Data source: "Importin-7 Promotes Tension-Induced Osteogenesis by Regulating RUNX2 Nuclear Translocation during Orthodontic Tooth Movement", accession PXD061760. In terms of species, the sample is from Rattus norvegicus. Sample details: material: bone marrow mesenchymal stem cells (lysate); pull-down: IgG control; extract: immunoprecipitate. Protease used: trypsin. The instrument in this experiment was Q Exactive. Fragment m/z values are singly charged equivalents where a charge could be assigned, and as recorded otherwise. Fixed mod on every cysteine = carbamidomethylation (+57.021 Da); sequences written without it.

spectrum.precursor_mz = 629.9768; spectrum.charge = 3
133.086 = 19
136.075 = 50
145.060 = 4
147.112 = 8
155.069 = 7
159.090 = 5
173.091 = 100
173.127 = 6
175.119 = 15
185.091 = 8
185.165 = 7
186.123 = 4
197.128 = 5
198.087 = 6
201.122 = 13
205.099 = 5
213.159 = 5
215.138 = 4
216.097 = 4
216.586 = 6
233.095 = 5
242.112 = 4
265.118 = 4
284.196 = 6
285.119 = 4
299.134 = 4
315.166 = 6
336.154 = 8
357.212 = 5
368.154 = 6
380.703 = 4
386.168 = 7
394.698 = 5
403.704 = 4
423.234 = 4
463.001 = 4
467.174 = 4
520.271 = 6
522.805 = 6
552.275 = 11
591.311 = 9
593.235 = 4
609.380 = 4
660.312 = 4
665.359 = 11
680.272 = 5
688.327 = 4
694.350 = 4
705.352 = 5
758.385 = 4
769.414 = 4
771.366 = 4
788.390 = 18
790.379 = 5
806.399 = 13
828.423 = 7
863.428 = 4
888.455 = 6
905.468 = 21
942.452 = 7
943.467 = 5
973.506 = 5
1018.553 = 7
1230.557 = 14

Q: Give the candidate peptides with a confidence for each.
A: {"KDLYANTVLSGGTTMYPG": "99%"}

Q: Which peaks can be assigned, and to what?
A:
imm. Y: 136.08
int SG: 145.06
y2: 173.09
int TV-CO: 173.13
int VL-CO: 185.17
int NT-H2O: 198.09
int TV: 201.12
int TM-CO: 205.10
int VL: 213.16
int NT: 216.10
int TM: 233.10
int NTV: 315.17
y3: 336.15
b3: 357.21
b7-H2O++: 394.70
b7++: 403.70
b4: 520.27
b5: 591.31
b6-NH3: 688.33
b6: 705.35
b7-H2O: 788.39
b7: 806.40
b8: 905.47
b9: 1018.55

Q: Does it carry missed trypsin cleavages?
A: Missed after K1; count 1.

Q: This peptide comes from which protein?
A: Actin, cytoplasmic 2 (Actg1, P63259), residues 291 to 308; the same sequence is also encoded elsewhere (other genes: 4).

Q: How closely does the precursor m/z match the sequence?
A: The computed m/z is 629.9767; the error is therefore +0.1 ppm.